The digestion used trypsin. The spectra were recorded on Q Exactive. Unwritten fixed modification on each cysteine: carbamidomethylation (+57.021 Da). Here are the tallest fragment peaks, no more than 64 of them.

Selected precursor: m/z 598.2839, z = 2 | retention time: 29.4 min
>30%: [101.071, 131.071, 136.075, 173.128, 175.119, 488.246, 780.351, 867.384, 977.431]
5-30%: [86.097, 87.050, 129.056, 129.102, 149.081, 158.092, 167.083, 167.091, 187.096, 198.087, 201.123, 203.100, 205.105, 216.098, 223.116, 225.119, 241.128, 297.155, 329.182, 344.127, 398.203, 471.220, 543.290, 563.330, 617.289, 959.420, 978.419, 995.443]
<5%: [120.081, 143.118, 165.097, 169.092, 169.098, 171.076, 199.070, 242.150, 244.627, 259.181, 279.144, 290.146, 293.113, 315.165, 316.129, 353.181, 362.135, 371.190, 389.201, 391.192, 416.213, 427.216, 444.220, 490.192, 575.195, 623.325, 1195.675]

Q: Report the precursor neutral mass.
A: 1194.553 Da = 2 × (m/z − 1.00728).

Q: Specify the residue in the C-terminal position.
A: Arginine, R.

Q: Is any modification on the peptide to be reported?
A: The answer is no.

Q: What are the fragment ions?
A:
ion	m/z
a(2)	173.128
y(4)	488.246
y(7)	867.384
immonium Q	101.071
y(1)	175.119
y(8)-H2O	977.431
y(6)	780.351
immonium Y	136.075
b(2)	201.123
y(5)	617.289
y(8)	995.443
immonium L/I	86.097
y(8)-NH3	978.419
QS-H2O internal	198.087
y(4)-NH3	471.220
QS internal	216.098
b(3)	329.182
b(4)-H2O	398.203
y(1)-NH3	158.092
LQ internal	242.150
YE internal	293.113
y(3)	391.192
b(4)	416.213
y(2)	290.146

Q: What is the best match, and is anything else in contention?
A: SLQSYEPTDR, probability 0.99

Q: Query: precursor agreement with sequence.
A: A theoretical m/z of 598.2831 puts the error at +1.3 ppm.

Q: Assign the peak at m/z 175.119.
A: m/z 175.119 corresponds to y(1), i.e. the last residue (R), charge 1+.

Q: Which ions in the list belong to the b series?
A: b2, b3 and b4.

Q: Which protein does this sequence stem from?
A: Coatomer subunit gamma (LOC112278407, A9TP01, Physcomitrium patens), residues 571 to 580.